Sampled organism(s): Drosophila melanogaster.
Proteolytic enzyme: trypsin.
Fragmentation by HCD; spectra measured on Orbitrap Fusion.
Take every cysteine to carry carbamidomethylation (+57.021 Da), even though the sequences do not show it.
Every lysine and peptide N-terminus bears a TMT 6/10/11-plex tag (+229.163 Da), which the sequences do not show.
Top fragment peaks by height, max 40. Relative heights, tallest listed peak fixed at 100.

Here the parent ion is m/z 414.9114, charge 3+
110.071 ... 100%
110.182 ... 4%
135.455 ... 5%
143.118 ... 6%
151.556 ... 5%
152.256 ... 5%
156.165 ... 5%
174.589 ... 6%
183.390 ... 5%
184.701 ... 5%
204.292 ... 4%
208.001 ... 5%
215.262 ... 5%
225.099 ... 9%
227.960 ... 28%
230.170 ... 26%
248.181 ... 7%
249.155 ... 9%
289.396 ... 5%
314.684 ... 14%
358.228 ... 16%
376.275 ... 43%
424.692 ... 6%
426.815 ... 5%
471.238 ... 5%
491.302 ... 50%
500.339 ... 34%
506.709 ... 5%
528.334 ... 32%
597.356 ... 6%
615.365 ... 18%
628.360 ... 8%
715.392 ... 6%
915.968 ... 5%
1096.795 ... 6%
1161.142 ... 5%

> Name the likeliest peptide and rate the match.
#1 GAGISHDK 0.99

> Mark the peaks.
110.071 is imm. H, 225.099 is internal SH, 230.170 is whole tag, 314.684 is y3 2+, 358.228 is b2, 376.275 is y1, 491.302 is y2, 500.339 is a4, 528.334 is b4, 597.356 is b5-H2O, 615.365 is b5, 628.360 is y3, 715.392 is y4